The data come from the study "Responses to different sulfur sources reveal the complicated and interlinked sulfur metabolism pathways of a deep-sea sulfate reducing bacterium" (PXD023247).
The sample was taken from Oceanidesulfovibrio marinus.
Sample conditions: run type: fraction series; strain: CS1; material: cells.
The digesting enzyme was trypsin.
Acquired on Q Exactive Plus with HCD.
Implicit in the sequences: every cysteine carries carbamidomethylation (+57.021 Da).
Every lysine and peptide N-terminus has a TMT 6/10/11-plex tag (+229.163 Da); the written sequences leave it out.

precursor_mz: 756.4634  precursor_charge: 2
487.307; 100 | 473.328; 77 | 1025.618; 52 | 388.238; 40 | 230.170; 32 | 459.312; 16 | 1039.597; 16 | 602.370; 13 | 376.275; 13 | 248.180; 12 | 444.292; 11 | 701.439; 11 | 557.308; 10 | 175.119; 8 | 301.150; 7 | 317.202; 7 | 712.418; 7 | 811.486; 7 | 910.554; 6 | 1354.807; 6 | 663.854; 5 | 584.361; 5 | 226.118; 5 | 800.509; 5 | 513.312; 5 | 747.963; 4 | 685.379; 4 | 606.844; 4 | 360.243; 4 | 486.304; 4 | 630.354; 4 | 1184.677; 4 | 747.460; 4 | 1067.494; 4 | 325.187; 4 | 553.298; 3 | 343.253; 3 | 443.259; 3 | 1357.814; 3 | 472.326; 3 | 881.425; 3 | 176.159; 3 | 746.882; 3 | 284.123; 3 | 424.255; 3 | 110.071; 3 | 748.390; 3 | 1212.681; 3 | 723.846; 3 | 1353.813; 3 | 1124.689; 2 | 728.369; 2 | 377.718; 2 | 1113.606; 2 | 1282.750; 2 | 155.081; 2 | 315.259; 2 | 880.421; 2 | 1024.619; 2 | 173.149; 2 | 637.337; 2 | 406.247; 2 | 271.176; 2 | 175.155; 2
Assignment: SAVPQVVEPK [99%]
Modifications: only the fixed ones | Molecular formula: C63[13C]8H120N14[15N]2O19 | Error: -0.1 ppm | Bonds covered: 9 of 9 | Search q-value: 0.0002 | Measured neutral mass: 1510.912 Da | Residues the ladder does not order: none
Annotation: y1+ at 376.275, y2+ at 473.328, y3+ at 602.370, y4+ at 701.439, y5+ at 800.509, y7+ at 1025.618, y7++ at 513.312, y8+ at 1124.689, b1+ at 317.202, b2+ at 388.238, b3+ at 487.307, b4+ at 584.361, b5+ at 712.418, b6+ at 811.486, b7+ at 910.554, b8+ at 1039.597, a2+ at 360.243, a3+ at 459.312, prec-H2O++ at 747.460, int. PQ at 226.118, int. VPQ at 325.187, int. VPQV at 424.255, int. PQVVE at 553.298, tag ion at 230.170, prec-H2O++ M+1 at 747.963